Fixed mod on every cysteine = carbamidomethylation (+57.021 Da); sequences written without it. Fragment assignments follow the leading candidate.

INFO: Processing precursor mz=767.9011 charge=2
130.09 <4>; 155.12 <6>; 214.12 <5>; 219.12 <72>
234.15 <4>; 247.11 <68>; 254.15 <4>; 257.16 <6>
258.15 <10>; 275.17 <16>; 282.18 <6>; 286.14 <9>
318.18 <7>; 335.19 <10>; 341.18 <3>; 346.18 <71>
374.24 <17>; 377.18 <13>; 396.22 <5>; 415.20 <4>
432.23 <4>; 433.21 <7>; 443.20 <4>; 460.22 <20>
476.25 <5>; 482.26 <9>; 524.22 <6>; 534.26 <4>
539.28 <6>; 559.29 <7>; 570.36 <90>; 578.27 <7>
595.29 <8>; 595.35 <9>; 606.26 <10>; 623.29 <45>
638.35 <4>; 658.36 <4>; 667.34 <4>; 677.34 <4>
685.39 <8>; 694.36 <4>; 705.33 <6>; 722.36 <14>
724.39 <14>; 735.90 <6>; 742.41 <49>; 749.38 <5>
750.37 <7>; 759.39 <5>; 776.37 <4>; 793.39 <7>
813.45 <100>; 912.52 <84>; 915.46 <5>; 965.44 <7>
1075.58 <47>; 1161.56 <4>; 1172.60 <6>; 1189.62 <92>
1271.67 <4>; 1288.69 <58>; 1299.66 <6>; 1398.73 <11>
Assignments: 275.17 -> y2+; 374.24 -> y3+; 570.36 -> y5+; 685.39 -> y6+; 742.41 -> y7+; 813.45 -> y8+; 912.52 -> y9+; 1075.58 -> y10+; 1189.62 -> y11+; 1288.69 -> y12+; 247.11 -> b2+; 346.18 -> b3+; 460.22 -> b4+; 623.29 -> b5+; 722.36 -> b6+; 793.39 -> b7+; 965.44 -> b9+; 1161.56 -> b11+; 130.09 -> y1-NH3+; 257.16 -> y2-H2O+; 258.15 -> y2-NH3+; 1172.60 -> y11-NH3+; 1271.67 -> y12-NH3+; 282.18 -> b3-CH4SO+; 396.22 -> b4-CH4SO+; 443.20 -> b4-NH3+; 559.29 -> b5-CH4SO+; 606.26 -> b5-NH3+; 658.36 -> b6-CH4SO+; 705.33 -> b6-NH3+; 776.37 -> b7-NH3+; 219.12 -> a2+; 318.18 -> a3+; 432.23 -> a4+; 595.29 -> a5+; 694.36 -> a6+; 735.90 -> precursor-CH4SO++; 759.39 -> precursor-NH3++; 214.12 -> int. VN; 377.18 -> int. VNY; 476.25 -> int. VVNY
ID: M[Oxidation]VVNYVAGDPVVQK
Match confidence: 99%
PTMs: oxidation on M1
Elemental formula: C68H111N17O21S
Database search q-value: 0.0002
From protein: Ni/Fe hydrogenase large subunit (hupL, A0A916KLL3)
Organism: Dehalococcoides mccartyi

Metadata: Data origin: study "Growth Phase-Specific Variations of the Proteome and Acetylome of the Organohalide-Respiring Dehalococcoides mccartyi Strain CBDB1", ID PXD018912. Sample from Dehalococcoides mccartyi CBDB1. Conditions of this sample: strain: CBDB1; material: cells; medium: carbonate-buffered synthetic medium with acetate, hydrogen and 1,2,3-trichlorobenzene. Digestion of the proteins employed trypsin.